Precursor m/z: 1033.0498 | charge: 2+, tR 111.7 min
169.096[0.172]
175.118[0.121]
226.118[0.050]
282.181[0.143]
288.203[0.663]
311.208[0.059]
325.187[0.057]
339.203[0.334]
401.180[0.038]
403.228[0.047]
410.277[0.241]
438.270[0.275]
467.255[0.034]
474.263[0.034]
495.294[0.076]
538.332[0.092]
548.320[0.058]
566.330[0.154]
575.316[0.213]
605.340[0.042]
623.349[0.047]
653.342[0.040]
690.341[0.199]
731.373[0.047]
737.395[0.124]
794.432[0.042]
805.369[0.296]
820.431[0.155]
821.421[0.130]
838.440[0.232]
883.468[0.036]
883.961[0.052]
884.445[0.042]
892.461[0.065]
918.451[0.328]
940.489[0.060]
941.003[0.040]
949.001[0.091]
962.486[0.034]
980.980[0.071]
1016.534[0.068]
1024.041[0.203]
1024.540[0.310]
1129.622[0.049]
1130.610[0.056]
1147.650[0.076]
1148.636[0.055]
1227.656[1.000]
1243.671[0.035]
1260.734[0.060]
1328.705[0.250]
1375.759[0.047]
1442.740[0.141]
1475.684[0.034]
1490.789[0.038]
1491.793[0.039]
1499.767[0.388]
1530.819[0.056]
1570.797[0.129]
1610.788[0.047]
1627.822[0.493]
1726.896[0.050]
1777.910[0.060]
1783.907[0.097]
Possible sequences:
* PALGVGAGNTPVIIDDTADIR, very high
Calculated mass: 2064.0851 Da
Error: -0.0 ppm
Share of listed intensity explained: 92%
Bonds covered: 18 of 20
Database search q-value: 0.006
Source protein: Aldehyde-alcohol dehydrogenase (adhE, A0A3E2V859)
Location: 216-236
Species: Enterocloster citroniae
Neutral mass: 2064.085 Da
Identified fragments:
| m/z | ion |
|---|---|
| 169.096 | b2 |
| 175.118 | y1 |
| 282.181 | b3 |
| 288.203 | y2 |
| 311.208 | a4 |
| 339.203 | b4 |
| 403.228 | y3 |
| 410.277 | a5 |
| 438.270 | b5 |
| 474.263 | y4 |
| 495.294 | b6 |
| 538.332 | a7 |
| 548.320 | b7-H2O |
| 566.330 | b7 |
| 575.316 | y5 |
| 605.340 | b8-H2O |
| 623.349 | b8 |
| 690.341 | y6 |
| 737.395 | b9 |
| 805.369 | y7 |
| 820.431 | b10-H2O |
| 821.421 | b10-NH3 |
| 838.440 | b10 |
| 883.468 | y18-H2O²⁺ |
| 883.961 | y18-NH3²⁺ |
| 892.461 | y18²⁺ |
| 918.451 | y8 |
| 940.489 | y19-NH3²⁺ |
| 949.001 | y19²⁺ |
| 1016.534 | b12-H2O |
| 1024.041 | precursor-H2O²⁺ |
| 1024.540 | precursor-NH3²⁺ |
| 1129.622 | b13-H2O |
| 1130.610 | y10 |
| 1147.650 | b13 |
| 1227.656 | y11 |
| 1260.734 | b14 |
| 1328.705 | y12 |
| 1375.759 | b15 |
| 1442.740 | y13 |
| 1490.789 | b16 |
| 1491.793 | b16 iso1 |
| 1499.767 | y14 |
| 1570.797 | y15 |
| 1610.788 | y16-NH3 |
| 1627.822 | y16 |
| 1726.896 | y17 |
| 1777.910 | b19 |
| 1783.907 | y18 |

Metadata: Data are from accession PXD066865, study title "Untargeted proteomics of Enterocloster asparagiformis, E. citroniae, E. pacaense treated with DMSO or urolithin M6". Sample details: material: cell lysate; treatment: vehicle (DMSO); time: 4 h. Proteins were proteolysed with trypsin. For these measurements the instrument was Orbitrap Fusion.